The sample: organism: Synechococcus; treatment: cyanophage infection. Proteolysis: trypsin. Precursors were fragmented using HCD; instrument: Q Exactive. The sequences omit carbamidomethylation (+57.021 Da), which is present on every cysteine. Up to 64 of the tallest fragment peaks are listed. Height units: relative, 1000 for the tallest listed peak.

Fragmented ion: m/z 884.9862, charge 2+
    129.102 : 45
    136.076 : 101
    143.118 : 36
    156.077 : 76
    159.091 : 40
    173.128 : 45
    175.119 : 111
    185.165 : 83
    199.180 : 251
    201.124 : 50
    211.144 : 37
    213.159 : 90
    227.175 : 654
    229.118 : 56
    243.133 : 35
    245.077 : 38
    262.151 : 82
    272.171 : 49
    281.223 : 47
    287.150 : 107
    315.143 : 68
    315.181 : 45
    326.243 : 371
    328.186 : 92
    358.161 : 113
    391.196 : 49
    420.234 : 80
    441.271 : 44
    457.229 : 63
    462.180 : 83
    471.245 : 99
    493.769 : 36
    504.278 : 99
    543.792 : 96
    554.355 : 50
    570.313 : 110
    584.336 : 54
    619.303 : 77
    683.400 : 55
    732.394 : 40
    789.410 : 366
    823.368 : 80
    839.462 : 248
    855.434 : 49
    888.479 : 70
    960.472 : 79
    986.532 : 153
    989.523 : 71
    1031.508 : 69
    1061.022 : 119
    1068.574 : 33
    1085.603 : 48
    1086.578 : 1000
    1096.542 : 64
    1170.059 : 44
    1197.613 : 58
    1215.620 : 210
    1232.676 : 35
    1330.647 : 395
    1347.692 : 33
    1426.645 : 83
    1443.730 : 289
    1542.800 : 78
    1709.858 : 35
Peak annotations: 175.119 y1 | 262.151 y2 | 391.196 y3 | 504.278 y4 | 619.303 y5 | 732.394 y6 | 789.410 y7 | 888.479 y8 | 989.523 y9 | 1086.578 y10 | 543.792 y10++ | 1215.620 y11 | 1330.647 y12 | 1443.730 y13 | 1542.800 y14 | 227.175 b2 | 326.243 b3 | 554.355 b5 | 683.400 b6 | 1068.574 y10-H2O | 1197.613 y11-H2O | 199.180 a2 | 173.128 internal TV-CO | 185.165 internal LV-CO | 201.124 internal TV | 213.159 internal LV | 229.118 internal LD | 243.133 internal IE | 245.077 internal DE | 328.186 internal VLD | 358.161 internal LDE | 441.271 internal LVLD | 457.229 internal VLDE | 471.245 internal LDIE
Call: LLVLDEPTVGLDIESR
Conf.: 99%
Backbone bonds with an ion: 14 of 15
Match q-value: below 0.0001